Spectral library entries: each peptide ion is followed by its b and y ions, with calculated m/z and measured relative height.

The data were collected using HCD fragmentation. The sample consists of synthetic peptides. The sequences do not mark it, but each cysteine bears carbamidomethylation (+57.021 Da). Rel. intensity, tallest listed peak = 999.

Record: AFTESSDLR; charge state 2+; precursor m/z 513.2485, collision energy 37
954.453 (20) = y8,
807.384 (659) = y7,
706.337 (300) = y6,
577.294 (509) = y5,
490.262 (70) = y4,
403.230 (20) = y3,
320.160 (40) = b3,
288.203 (999) = y2,
219.113 (200) = b2,
175.119 (140) = y1

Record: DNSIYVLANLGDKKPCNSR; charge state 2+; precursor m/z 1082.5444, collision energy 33
1472.764 (143) = y13,
1359.680 (400) = y12,
1288.643 (171) = y11,
1174.600 (314) = y10,
1061.516 (428) = y9,
1025.031 (200) = y18++,
889.467 (571) = y7,
867.951 (228) = y15++,
761.372 (342) = y6,
736.886 (200) = y13++,
692.325 (228) = b6,
633.277 (999) = y5,
593.257 (285) = b5,
430.193 (314) = b4,
317.109 (428) = b3,
230.077 (285) = b2,
175.119 (371) = y1

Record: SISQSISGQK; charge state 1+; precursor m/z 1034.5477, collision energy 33
834.432 (420) = y8,
747.400 (90) = y7,
703.362 (50) = b7,
619.341 (400) = y6,
532.309 (300) = y5,
503.246 (290) = b5,
419.225 (999) = y4,
416.214 (110) = b4,
332.193 (240) = y3,
288.155 (110) = b3,
275.171 (80) = y2,
201.123 (140) = b2,
147.113 (80) = y1

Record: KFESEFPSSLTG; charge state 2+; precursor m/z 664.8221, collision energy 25
1152.557 (759) = b10,
1039.473 (500) = b9,
952.441 (150) = b8,
924.431 (20) = y9,
865.409 (40) = b7,
837.399 (20) = y8,
768.356 (749) = b6,
708.356 (150) = y7,
627.306 (729) = b11++,
621.288 (200) = b5,
576.782 (110) = b10++,
561.288 (529) = y6,
520.240 (80) = b9++,
492.245 (40) = b4,
476.724 (20) = b8++,
464.235 (20) = y5,
433.208 (80) = b7++,
405.213 (80) = b3,
377.203 (20) = y4,
290.171 (80) = y3,
276.171 (30) = b2,
177.087 (999) = y2

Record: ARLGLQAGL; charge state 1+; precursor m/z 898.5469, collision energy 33
827.510 (250) = y8,
767.452 (624) = b8,
710.431 (375) = b7,
671.409 (500) = y7,
639.394 (749) = b6,
558.325 (250) = y6,
511.335 (874) = b5,
398.251 (250) = b4,
388.219 (874) = y4,
341.230 (250) = b3,
228.146 (999) = b2,
189.123 (375) = y2

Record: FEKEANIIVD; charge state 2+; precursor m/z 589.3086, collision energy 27
945.504 (240) = b8,
901.499 (90) = y8,
832.420 (609) = b7,
719.336 (180) = b6,
605.293 (40) = b5,
534.256 (30) = b4,
473.256 (40) = b8++,
451.253 (70) = y8++,
416.714 (180) = b7++,
360.172 (40) = b6++,
346.197 (70) = y3,
277.118 (60) = b2,
233.113 (999) = y2,
134.045 (60) = y1

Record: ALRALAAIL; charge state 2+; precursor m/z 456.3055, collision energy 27
780.509 (360) = b8,
667.425 (999) = b7,
596.388 (120) = b6,
525.351 (20) = b5,
341.230 (10) = b3,
334.216 (40) = b7++,
298.698 (20) = b6++,
245.186 (80) = y2,
185.128 (20) = b2,
132.102 (210) = y1

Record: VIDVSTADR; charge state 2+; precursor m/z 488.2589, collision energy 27
876.442 (70) = y8,
763.358 (999) = y7,
648.331 (180) = y6,
549.263 (350) = y5,
462.231 (70) = y4,
438.725 (20) = y8++,
427.255 (20) = b4,
361.183 (20) = y3,
328.187 (250) = b3,
213.160 (250) = b2,
175.119 (60) = y1

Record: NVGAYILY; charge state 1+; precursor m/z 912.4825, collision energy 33
618.325 (240) = b6,
505.241 (509) = b5,
342.177 (999) = b4,
295.165 (200) = y2,
271.140 (749) = b3,
214.119 (569) = b2

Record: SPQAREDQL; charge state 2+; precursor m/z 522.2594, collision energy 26
956.480 (19) = y8,
912.417 (264) = b8,
859.427 (490) = y7,
784.358 (320) = b7,
731.368 (415) = y6,
669.331 (75) = b6,
660.331 (132) = y5,
540.289 (94) = b5,
478.743 (999) = y8++,
456.712 (659) = b8++,
430.217 (113) = y7++,
392.683 (207) = b7++,
384.188 (75) = b4,
313.151 (57) = b3,
260.160 (75) = y2,
185.092 (302) = b2,
132.102 (132) = y1

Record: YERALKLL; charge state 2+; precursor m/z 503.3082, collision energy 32
874.515 (80) = b7,
761.430 (999) = b6,
633.336 (430) = b5,
520.251 (60) = b4,
449.214 (60) = b3,
437.761 (859) = b7++,
381.219 (110) = b6++,
373.281 (30) = y3,
245.186 (230) = y2,
132.102 (90) = y1

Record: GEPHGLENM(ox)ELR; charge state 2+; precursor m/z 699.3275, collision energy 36
1211.584 (54) = y10,
1114.531 (216) = y9,
977.472 (999) = y8,
920.451 (189) = y7,
807.367 (216) = y6,
720.331 (54) = b7,
678.324 (108) = y5,
606.296 (378) = y10++,
591.289 (54) = b6,
557.769 (918) = y9++,
478.204 (81) = b5,
421.183 (135) = b4,
417.246 (81) = y3,
288.203 (729) = y2,
284.124 (81) = b3,
187.071 (135) = b2,
175.119 (351) = y1

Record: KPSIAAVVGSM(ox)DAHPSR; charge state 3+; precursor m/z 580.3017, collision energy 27
973.416 (400) = y9,
805.901 (799) = y16++,
757.375 (400) = y15++,
690.851 (400) = b14++,
682.327 (200) = y6,
667.414 (599) = b7,
657.317 (400) = y13++,
621.798 (200) = y12++,
536.746 (400) = y10++,
496.263 (200) = y4,
487.211 (400) = y9++,
359.204 (999) = y3,
284.154 (200) = y5++,
226.155 (200) = b2

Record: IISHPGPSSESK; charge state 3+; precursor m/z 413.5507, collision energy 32
788.378 (999) = y8,
691.326 (220) = y7,
634.304 (170) = y6,
563.280 (80) = y11++,
506.738 (60) = y10++,
463.222 (90) = y9++,
450.219 (50) = y4,
394.693 (120) = y8++,
363.187 (10) = y3,
317.656 (30) = y6++,
234.145 (180) = y2,
227.175 (30) = b2,
147.113 (50) = y1